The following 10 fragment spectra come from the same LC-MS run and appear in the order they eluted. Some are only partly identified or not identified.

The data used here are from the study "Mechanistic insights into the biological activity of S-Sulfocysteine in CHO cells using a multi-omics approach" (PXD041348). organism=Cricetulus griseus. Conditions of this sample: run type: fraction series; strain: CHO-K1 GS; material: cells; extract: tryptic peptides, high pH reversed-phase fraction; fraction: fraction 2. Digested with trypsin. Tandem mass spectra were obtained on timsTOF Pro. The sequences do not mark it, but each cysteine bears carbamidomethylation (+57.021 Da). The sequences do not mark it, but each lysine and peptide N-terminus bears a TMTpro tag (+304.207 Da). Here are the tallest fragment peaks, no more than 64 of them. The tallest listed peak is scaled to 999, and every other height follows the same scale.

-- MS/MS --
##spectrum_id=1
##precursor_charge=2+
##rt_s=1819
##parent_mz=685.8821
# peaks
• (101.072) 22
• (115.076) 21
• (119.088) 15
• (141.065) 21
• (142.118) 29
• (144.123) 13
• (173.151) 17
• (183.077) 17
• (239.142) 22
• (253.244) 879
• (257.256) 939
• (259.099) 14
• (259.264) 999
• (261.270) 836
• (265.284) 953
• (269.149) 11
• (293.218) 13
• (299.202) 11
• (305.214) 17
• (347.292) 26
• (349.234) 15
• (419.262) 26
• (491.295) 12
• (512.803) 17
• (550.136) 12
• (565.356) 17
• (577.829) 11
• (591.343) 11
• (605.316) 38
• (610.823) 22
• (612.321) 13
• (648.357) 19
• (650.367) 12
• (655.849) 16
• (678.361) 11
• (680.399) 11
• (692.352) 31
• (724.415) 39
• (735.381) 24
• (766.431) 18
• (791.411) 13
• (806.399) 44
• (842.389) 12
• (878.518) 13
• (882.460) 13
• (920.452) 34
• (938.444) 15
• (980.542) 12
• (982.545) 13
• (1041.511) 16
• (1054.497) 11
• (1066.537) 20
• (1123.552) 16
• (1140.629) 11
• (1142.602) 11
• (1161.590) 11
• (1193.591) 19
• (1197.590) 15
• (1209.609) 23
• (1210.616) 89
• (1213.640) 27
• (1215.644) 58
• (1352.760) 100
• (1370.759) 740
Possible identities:
1) NADSNNK - 0.50
Peak labels: y(2)+ at 565.356, y(4)+ at 766.431, b(1)+ at 419.262, b(3)+ at 605.316, b(4)+ at 692.352, b(5)+ at 806.399, b(6)+ at 920.452, cleaved tag at 305.214

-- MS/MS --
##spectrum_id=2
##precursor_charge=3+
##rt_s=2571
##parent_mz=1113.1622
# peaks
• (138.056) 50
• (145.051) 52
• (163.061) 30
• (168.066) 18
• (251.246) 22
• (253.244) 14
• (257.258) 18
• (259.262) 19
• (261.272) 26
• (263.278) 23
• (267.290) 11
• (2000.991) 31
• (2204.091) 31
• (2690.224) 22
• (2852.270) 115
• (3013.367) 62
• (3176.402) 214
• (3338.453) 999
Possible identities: no reliable match

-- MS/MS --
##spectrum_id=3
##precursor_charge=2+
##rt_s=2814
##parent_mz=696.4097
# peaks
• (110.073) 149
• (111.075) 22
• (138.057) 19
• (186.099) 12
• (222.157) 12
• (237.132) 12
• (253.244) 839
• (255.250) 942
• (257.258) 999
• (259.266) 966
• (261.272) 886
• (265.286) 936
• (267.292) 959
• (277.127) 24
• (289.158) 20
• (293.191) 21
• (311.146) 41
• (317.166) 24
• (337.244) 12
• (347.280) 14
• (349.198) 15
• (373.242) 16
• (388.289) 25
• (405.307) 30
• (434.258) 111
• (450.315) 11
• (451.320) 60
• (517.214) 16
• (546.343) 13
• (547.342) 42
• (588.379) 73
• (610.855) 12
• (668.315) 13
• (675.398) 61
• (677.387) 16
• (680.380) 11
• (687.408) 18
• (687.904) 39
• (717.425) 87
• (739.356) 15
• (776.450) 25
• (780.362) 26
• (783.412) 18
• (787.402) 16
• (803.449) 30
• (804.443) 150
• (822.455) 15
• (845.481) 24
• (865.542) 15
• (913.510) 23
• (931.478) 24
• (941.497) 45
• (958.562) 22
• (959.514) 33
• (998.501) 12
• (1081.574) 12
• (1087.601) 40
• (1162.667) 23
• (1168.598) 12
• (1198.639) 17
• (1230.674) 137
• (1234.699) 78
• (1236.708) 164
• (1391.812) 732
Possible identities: none found

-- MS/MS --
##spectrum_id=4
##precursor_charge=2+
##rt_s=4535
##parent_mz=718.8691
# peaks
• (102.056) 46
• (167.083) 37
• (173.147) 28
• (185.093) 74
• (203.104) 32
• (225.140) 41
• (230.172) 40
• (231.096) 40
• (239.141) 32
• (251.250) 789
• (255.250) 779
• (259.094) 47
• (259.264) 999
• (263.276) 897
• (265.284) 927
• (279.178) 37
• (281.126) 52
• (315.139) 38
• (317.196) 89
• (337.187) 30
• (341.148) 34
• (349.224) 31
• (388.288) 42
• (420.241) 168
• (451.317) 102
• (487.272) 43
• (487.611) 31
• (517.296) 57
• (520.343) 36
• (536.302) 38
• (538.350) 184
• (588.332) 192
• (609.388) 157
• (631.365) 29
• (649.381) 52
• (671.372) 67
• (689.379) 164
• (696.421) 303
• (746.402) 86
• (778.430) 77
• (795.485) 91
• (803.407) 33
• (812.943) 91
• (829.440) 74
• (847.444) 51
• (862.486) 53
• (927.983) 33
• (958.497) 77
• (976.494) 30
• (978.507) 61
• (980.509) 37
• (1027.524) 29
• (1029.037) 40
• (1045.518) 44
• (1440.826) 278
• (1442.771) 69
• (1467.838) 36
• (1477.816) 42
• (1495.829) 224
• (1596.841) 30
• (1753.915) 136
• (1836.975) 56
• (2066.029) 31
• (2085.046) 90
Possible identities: no peptide assigned

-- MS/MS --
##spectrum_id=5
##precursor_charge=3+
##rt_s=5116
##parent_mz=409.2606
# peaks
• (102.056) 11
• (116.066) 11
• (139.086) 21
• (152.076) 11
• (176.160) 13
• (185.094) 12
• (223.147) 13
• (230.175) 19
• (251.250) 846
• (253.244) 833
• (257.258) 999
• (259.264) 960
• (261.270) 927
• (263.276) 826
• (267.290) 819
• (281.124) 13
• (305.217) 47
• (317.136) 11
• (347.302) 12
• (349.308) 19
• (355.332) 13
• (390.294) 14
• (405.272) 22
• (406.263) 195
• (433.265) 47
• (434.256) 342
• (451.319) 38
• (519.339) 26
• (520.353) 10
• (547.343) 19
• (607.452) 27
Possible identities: unidentified

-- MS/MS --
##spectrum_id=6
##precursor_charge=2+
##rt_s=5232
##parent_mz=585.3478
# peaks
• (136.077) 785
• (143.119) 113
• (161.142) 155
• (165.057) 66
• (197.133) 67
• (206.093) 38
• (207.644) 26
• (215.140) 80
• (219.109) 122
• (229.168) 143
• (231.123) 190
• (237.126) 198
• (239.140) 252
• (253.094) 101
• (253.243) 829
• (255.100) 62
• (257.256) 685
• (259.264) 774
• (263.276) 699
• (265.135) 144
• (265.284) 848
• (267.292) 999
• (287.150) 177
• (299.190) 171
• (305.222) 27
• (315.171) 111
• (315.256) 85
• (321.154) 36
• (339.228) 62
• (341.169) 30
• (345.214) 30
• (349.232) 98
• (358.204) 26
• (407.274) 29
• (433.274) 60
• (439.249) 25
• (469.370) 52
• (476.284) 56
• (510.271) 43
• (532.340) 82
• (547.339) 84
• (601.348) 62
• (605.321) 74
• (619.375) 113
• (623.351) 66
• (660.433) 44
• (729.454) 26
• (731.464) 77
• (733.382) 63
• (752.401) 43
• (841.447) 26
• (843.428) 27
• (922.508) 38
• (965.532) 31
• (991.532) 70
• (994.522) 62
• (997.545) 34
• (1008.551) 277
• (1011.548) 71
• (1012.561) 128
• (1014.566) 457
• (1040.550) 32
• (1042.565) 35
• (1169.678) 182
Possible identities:
1) LELFTSR - 0.30
Peak labels: y(4)+ at 510.271, y(5)+ at 623.351, y(6)+ at 752.401, b(2)+ at 547.339, b(3)+ at 660.433

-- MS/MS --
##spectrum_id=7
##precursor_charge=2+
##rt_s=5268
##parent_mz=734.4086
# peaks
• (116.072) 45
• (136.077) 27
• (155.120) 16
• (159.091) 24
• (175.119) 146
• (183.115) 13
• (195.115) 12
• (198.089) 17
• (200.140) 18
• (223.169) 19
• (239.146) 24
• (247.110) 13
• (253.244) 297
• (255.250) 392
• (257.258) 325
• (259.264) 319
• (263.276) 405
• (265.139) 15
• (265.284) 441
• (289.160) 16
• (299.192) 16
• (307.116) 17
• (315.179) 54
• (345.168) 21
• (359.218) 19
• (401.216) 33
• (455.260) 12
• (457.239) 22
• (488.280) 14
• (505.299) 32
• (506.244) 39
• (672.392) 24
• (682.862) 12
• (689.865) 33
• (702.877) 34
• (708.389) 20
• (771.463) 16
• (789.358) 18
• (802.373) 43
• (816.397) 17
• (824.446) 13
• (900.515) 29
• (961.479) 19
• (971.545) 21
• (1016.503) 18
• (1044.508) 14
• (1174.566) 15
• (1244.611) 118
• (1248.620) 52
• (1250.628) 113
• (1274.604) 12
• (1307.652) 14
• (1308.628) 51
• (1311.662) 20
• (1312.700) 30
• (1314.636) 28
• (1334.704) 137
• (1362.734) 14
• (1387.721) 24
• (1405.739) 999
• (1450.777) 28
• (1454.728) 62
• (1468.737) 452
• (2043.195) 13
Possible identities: unidentified

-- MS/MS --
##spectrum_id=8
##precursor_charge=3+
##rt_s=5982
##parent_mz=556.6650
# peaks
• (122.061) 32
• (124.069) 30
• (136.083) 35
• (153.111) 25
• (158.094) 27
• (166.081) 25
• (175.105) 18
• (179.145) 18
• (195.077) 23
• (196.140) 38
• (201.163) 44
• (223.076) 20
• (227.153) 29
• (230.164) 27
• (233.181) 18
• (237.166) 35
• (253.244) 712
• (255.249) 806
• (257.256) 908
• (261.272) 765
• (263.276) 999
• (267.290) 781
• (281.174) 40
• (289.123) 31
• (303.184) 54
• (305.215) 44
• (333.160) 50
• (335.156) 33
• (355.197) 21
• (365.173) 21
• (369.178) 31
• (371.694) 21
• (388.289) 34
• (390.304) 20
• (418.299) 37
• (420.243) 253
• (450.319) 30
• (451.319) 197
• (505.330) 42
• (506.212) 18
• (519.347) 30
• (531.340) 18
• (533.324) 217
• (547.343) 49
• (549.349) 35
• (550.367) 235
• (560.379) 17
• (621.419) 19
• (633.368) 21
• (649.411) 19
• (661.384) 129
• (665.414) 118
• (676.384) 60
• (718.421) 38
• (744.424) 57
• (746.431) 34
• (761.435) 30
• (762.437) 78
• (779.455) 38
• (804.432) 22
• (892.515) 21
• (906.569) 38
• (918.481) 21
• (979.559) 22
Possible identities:
1) DLQTQLDVK - 0.75
Peak labels: y(1)+ at 451.319, y(3)+ at 665.414, y(5)+ at 906.569, b(1)+ at 420.243, b(2)+ at 533.324, b(3)+ at 661.384, b(4)+ at 762.437, b(4)-H2O+ at 744.424, a(2)+ at 505.330, cleaved tag at 305.215

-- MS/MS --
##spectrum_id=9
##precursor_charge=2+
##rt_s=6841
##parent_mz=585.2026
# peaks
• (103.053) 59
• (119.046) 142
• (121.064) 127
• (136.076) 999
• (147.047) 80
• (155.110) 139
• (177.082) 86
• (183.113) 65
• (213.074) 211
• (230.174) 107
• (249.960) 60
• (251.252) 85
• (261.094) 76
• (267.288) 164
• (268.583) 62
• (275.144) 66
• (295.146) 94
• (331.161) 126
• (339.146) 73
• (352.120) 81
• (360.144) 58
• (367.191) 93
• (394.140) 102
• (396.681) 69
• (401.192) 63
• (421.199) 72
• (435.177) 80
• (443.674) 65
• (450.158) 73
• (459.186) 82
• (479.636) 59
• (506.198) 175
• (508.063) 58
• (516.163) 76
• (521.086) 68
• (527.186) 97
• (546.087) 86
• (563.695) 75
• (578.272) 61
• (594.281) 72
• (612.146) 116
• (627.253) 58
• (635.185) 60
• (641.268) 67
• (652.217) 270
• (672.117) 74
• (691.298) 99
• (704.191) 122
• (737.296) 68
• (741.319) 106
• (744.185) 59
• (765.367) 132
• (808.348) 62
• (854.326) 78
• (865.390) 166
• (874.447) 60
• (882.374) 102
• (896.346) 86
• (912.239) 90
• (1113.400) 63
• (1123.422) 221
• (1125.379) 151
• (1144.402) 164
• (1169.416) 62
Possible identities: not identified

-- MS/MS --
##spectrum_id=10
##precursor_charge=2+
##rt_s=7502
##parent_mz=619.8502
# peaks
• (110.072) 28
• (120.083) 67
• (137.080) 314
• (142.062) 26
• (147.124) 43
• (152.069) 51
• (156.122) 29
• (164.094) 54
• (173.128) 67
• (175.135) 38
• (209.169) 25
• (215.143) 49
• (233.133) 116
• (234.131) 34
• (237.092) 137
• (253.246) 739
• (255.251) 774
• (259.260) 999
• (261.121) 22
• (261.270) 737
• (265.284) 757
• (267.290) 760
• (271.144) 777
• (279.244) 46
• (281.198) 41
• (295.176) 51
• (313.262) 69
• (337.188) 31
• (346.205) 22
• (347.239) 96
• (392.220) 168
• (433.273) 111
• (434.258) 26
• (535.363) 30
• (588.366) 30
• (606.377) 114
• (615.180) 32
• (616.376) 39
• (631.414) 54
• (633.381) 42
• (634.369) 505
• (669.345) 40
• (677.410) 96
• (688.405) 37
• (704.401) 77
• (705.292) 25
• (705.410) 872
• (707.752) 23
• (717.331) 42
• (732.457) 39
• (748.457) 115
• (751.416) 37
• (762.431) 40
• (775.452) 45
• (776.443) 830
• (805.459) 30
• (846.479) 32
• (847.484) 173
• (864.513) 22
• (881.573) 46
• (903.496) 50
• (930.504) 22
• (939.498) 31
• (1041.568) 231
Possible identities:
1) ESLAAAPYL - 0.30
Peak labels: y(3)+ at 392.220, y(8)+ at 805.459, b(1)+ at 434.258, b(3)+ at 634.369, b(4)+ at 705.410, b(5)+ at 776.443, b(6)+ at 847.484, a(3)+ at 606.377, a(5)+ at 748.457